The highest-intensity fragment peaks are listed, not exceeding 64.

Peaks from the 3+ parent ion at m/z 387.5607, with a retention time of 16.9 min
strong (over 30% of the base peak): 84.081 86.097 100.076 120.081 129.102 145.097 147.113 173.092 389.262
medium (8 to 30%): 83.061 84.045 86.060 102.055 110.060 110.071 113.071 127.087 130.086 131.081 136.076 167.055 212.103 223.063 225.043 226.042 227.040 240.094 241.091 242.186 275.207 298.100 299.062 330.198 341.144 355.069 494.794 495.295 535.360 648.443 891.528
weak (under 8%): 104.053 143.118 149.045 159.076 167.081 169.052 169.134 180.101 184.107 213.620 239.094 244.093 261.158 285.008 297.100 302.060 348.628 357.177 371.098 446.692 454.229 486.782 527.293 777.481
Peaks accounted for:
84.045 Imm-E-H2O
84.081 Imm-K-NH3
86.097 Imm-L/I
102.055 Imm-E
120.081 Imm-F
129.102 y1-H2O
130.086 y1-NH3
145.097 a2
147.113 y1
173.092 b2
275.207 y2
330.198 y8(3+)
341.144 internal-PNE
357.177 internal-NEI
454.229 internal-PNEI
494.794 y8(2+)
495.295 y8(2+) isotope
535.360 y4
648.443 y5
777.481 y6
891.528 y7
Best candidate: ATPNEIFLKK, probability 0.99
Formula: C54H89N13O15
Backbone bonds with an ion: 7 of 9
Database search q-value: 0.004
From protein: Ufm1-specific protease 2 (UFSP2, Q9NUQ7)
Precursor neutral mass: 1159.660 Da

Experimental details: Taxonomy: Homo sapiens. Tissue pulverised and lysed; HLA class I complexes immunopurified with W6/32 antibody on Protein G; peptides eluted in 10% acetic acid; offline RP-HPLC into 11 pooled fractions; nano LC-MS/MS on Q Exactive, label-free. Recorded for this sample: material: kidney tumour tissue; clinical group: renal cell carcinoma; extract: HLA class I immunopeptides (W6/32 immunoprecipitation); fraction: 2. The peptides were analyzed without enzymatic digestion. Recorded on Q Exactive HF.